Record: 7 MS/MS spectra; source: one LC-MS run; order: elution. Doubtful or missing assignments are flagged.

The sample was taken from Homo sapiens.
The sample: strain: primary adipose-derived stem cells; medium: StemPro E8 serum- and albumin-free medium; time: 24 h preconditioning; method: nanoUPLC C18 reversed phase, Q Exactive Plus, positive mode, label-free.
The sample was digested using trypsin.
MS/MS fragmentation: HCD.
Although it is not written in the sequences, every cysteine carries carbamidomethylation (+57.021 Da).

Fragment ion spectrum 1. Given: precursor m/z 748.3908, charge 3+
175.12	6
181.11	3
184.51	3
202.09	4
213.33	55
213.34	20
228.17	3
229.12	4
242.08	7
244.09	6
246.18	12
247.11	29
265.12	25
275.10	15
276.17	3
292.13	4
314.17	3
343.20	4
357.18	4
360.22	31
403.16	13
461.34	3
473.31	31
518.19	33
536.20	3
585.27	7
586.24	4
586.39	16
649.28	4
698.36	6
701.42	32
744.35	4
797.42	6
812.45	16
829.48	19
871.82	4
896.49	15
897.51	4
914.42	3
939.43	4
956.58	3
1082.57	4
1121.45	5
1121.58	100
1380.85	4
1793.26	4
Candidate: (ac)-WEMARHLREYQDLLNVK (confidence 0.90)
Share of listed intensity explained: 49%
Peaks accounted for: {"y2-H2O+": 228.17, "internal DL": 229.12, "internal QD": 244.09, "y2+": 246.18, "internal YQ": 292.13, "y3-NH3+": 343.20, "internal QDL": 357.18, "y3+": 360.22, "y4+": 473.31, "internal EYQD": 536.20, "y5+": 586.39, "y6+": 701.42, "y7-NH3+": 812.45, "y7+": 829.48, "y9+": 1121.58}

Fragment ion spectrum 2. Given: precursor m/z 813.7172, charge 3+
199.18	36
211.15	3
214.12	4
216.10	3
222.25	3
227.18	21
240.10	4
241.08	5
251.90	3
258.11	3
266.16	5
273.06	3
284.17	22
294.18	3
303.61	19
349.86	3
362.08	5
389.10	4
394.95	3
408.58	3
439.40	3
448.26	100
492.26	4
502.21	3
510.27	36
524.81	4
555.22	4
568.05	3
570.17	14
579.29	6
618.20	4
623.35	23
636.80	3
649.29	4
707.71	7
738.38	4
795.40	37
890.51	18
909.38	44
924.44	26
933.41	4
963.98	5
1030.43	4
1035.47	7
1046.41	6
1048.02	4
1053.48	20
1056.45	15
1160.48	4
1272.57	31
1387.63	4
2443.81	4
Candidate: LLEQWEKDDDIEEGDLPEHK selected as M+1 (confidence 0.90)
Share of listed intensity explained: 46%
Peaks accounted for: {"a2+": 199.18, "b2+": 227.18, "internal EQ-H2O": 240.10, "internal EQ": 258.11, "y2-H2O+": 266.16, "y2+": 284.17, "y4-H2O+": 492.26, "y4+": 510.27, "y5+": 623.35, "b10++": 636.80, "y6+": 738.38, "y7+": 795.40, "y8+": 924.44, "y9-H2O+": 1035.47, "y9+": 1053.48, "b10+": 1272.57}

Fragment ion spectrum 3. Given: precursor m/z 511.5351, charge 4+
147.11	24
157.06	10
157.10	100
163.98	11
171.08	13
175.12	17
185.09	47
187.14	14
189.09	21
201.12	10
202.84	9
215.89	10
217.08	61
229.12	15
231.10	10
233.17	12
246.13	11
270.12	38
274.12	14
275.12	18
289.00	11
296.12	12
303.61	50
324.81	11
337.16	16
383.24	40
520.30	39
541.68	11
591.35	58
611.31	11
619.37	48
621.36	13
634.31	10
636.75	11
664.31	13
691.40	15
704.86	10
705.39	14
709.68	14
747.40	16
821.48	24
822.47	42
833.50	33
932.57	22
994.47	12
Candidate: SPSELFAQHIVTIVHHVK selected as M+1 (confidence 0.90)
Share of listed intensity explained: 40%
Peaks accounted for: {"y1+": 147.11, "a2+": 157.10, "b2+": 185.09, "internal AQH": 337.16, "y3+": 383.24, "y4+": 520.30, "y5+": 619.37, "y12++": 691.40, "y14++": 821.48, "y7+": 833.50, "y8+": 932.57}

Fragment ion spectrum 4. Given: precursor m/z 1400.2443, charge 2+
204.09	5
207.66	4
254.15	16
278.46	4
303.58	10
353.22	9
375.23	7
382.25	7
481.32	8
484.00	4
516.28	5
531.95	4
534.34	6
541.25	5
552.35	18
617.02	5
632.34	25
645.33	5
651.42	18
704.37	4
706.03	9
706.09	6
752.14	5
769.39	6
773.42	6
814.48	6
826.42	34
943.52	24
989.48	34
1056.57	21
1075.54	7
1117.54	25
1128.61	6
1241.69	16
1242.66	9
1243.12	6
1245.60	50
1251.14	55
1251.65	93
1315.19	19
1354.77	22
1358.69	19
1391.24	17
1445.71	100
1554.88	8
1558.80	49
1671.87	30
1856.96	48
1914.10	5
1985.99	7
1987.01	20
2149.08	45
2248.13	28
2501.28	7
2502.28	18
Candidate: GLKPGVVYEGQLISIQQYGHQEVTR (confidence 0.99)
Share of listed intensity explained: 86%
Peaks accounted for: {"internal PGV": 254.15, "internal PGVV": 353.22, "y3+": 375.23, "internal KPGV": 382.25, "internal PGVVY": 516.28, "b6-H2O+": 534.34, "b6+": 552.35, "y5+": 632.34, "internal PGVVYE": 645.33, "b7+": 651.42, "y6+": 769.39, "b8+": 814.48, "y7+": 826.42, "b9+": 943.52, "y8+": 989.48, "y9+": 1117.54, "b11+": 1128.61, "b12+": 1241.69, "y10+": 1245.60, "y22++": 1251.14, "y22++ 13C": 1251.65, "y23++": 1315.19, "b13+": 1354.77, "y11+": 1358.69, "prec-H2O++": 1391.24, "y12+": 1445.71, "b15+": 1554.88, "y13+": 1558.80, "y14+": 1671.87, "y16+": 1856.96, "y17+": 1985.99, "y18+": 2149.08, "y19+": 2248.13, "y22+": 2501.28, "y22+ 13C": 2502.28}

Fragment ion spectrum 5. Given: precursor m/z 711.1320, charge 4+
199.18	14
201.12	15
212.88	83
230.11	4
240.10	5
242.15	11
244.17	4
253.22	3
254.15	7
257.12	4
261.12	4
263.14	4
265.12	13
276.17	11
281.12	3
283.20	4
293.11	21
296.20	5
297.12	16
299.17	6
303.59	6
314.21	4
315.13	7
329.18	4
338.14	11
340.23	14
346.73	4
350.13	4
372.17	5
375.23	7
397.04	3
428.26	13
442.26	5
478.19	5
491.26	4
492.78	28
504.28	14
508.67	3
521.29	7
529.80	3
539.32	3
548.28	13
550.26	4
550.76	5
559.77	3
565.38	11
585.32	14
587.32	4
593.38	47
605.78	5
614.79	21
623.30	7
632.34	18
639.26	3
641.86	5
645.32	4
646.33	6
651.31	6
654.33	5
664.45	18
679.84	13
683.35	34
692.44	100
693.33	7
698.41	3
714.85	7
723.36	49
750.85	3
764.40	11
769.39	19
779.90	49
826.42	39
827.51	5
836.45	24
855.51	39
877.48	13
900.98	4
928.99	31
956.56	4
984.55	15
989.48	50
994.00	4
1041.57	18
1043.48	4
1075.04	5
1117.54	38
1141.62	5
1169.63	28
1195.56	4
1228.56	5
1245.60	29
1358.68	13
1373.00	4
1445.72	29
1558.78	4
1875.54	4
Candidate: (ac)-GLKPGVVYEGQLISIQQYGHQEVTR (confidence 0.80) / GLK(ac)PGVVYEGQLISIQQYGHQEVTR (confidence 0.10)
Peaks accounted for (top candidate): {"internal PGV": 254.15, "y2+": 276.17, "internal LIS-H2O": 296.20, "internal EGQ-H2O": 297.12, "internal GQL": 299.17, "internal LIS": 314.21, "internal EGQ": 315.13, "internal SIQ": 329.18, "internal YEG": 350.13, "y3+": 375.23, "internal QLIS": 442.26, "internal YEGQ": 478.19, "y4+": 504.28, "y9-H2O++": 550.26, "y9-NH3++": 550.76, "y10-NH3++": 614.79, "y10++": 623.30, "y5+": 632.34, "internal PGVVYE": 645.32, "y11++": 679.84, "y12-NH3++": 714.85, "y12++": 723.36, "y6+": 769.39, "y13++": 779.90, "y7+": 826.42, "y14++": 836.45, "y16++": 928.99, "y8+": 989.48, "y18++": 1075.04, "y9+": 1117.54, "y10-NH3+": 1228.56, "y10+": 1245.60, "y11+": 1358.68, "y12+": 1445.72, "y13+": 1558.78}

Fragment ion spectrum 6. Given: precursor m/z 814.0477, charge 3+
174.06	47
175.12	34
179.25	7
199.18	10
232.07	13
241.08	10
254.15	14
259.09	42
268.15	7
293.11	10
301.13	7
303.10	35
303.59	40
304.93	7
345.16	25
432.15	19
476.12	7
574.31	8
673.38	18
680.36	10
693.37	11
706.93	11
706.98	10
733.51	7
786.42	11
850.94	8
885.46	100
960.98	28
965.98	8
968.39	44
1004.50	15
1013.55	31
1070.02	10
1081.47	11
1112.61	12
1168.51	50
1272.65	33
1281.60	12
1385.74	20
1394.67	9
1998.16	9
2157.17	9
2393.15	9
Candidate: (carb)-MEESGYESVLCVKPDVHVYR (confidence 0.99)
Share of listed intensity explained: 39%
Peaks accounted for: {"y1+": 175.12, "y4+": 574.31, "y5+": 673.38, "y11++": 693.37, "y13++": 786.42, "y14++": 850.94, "y7+": 885.46, "y16++": 960.98, "y17++": 1004.50, "y8+": 1013.55, "y9+": 1112.61, "y10+": 1272.65, "y11+": 1385.74}

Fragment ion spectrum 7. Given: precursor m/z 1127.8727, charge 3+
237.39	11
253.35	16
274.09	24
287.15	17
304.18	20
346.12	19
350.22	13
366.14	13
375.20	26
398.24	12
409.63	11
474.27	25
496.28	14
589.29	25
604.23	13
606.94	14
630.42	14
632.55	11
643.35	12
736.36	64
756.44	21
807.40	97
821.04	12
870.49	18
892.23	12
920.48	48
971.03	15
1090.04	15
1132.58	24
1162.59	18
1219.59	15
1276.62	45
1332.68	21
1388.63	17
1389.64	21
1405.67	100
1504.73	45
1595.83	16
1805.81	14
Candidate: FRPELINFDSLNEDDAVENNQLAFDVAER selected as M+1 (confidence 0.90)
Share of listed intensity explained: 73%
Peaks accounted for: {"b2-NH3+": 287.15, "b2+": 304.18, "y3+": 375.20, "y4+": 474.27, "y5+": 589.29, "b5+": 643.35, "y6+": 736.36, "b6+": 756.44, "y7+": 807.40, "b7+": 870.49, "y8+": 920.48, "b9+": 1132.58, "y10+": 1162.59, "b10+": 1219.59, "y11+": 1276.62, "b11+": 1332.68, "y12-NH3+": 1388.63, "y12-NH3+ 13C": 1389.64, "y12+": 1405.67, "y13+": 1504.73, "b15+": 1805.81}